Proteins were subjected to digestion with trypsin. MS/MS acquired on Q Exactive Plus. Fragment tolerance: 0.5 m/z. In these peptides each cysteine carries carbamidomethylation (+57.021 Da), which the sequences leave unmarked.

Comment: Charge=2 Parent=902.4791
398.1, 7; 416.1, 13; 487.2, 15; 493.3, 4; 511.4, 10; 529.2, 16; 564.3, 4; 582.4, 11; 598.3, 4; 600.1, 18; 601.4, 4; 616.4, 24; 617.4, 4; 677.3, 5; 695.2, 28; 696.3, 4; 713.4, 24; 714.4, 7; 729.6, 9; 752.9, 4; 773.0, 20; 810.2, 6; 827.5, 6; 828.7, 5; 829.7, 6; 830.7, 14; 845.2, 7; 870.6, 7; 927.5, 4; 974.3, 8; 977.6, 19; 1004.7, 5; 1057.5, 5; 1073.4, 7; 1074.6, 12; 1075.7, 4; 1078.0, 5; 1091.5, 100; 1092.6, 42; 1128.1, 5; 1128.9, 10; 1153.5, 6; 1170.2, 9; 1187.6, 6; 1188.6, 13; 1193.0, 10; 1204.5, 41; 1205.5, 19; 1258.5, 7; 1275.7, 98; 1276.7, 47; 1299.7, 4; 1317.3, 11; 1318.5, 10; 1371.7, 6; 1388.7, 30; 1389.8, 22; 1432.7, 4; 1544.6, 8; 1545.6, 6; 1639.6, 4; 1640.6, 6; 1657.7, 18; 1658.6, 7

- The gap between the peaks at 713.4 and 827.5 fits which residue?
  The observed gap, 114.1, agrees with the residue mass of asparagine (N), 114.0.

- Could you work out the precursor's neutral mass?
  Neutral mass = 2 × (m/z − 1.00728) = 1802.944 Da.

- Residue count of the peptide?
  17 residues in total.

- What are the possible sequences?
  DGSGVIAINM(+15.99)TIENLLK
Estimated confidence: 0.99

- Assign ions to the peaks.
  y9: 1091.5
y11: 1275.7
y11 M+1: 1276.7
y9 M+1: 1092.6
y10: 1204.5
y12: 1388.7
b8-H2O or y12²⁺: 695.2
b8: 713.4
y5: 616.4
y12 M+1: 1389.8
y14²⁺: 773.0
y10 M+1: 1205.5
y8: 977.6
b6: 529.2
y4: 487.2
b12: 1188.6
b5: 416.1
y9-NH3: 1074.6
b7-H2O: 582.4
b6-H2O: 511.4
y6: 729.6
b10: 974.3
b8 M+1: 714.4
b5-H2O: 398.1
y12-NH3: 1371.7
y10-NH3: 1187.6
b9: 827.5
b11-H2O: 1057.5
y9-NH3 M+1: 1075.7
b13-H2O: 1299.7
y5 M+1: 617.4
y5-H2O: 598.3

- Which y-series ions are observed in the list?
  y4, y5, y6, y8, y9, y10, y11, y12 and y14.